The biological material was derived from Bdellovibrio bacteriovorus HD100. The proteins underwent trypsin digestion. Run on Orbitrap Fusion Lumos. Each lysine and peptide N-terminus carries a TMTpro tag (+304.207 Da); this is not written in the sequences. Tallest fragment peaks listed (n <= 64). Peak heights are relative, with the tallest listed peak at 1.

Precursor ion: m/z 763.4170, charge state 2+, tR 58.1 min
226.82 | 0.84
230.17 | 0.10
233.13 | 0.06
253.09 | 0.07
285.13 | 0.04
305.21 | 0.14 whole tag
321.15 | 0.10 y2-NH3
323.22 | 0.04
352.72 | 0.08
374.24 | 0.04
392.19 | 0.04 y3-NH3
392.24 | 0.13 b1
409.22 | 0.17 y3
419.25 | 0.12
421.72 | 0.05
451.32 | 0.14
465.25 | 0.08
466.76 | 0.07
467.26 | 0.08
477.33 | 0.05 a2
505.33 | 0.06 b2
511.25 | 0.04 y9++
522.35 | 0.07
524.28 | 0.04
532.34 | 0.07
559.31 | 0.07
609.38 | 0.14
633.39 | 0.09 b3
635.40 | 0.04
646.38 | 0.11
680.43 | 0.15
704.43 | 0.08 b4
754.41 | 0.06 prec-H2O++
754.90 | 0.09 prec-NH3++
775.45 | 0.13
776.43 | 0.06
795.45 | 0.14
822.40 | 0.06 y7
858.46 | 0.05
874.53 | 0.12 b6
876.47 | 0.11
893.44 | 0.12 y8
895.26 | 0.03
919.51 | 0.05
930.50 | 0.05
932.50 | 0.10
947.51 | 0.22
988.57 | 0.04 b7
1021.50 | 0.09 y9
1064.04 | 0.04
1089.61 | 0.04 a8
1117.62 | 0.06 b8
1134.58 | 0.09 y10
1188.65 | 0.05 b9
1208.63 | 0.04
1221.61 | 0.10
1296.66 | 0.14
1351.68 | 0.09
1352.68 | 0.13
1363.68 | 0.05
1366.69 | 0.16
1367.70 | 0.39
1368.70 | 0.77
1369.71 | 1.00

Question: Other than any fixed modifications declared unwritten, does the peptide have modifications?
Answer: The answer is no.

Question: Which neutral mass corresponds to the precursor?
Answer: Neutral mass = 2 × (m/z − 1.00728) = 1524.819 Da.

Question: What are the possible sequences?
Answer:
1. SLQAAVNEAYR (confidence 99%)
Probably mixed in: NINETAPYFHDASAK (3+), giving y1 451.32, y2 522.35, b2 532.34, y3 609.38, b3 646.38, y4 680.43, y5 795.45, b5 876.47, y6 932.50, b6 947.51